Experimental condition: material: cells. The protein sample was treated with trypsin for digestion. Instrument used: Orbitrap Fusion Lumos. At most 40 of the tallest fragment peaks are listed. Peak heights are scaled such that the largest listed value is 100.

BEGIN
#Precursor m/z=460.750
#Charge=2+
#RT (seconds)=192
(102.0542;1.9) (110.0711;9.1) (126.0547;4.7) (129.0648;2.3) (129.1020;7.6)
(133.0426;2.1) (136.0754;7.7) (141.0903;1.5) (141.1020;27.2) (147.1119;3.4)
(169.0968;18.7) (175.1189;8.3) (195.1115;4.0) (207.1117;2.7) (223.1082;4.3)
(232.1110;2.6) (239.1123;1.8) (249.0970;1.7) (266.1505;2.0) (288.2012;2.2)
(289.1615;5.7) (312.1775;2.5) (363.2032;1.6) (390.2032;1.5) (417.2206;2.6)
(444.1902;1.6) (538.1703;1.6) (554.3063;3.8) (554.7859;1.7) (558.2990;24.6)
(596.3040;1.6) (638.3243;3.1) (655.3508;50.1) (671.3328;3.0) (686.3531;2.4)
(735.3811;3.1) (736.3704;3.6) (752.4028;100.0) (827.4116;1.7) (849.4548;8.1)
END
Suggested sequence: APPPPAAGSR
Confidence: 99%
Matched intensity: 74%; Bonds covered: 5 of 9; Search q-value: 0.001; Measured neutral mass: 919.485 Da; Order not fixed by the main ion series: P5-S9
Interpreted peaks:
* 175.1189 = y1+
* 558.2990 = y6+
* 655.3508 = y7+
* 752.4028 = y8+
* 849.4548 = y9+
* 169.0968 = b2+
* 266.1505 = b3+
* 363.2032 = b4+
* 638.3243 = y7-NH3+
* 735.3811 = y8-NH3+
* 141.1020 = a2+
* 129.0648 = internal-AG
* 195.1115 = internal-PP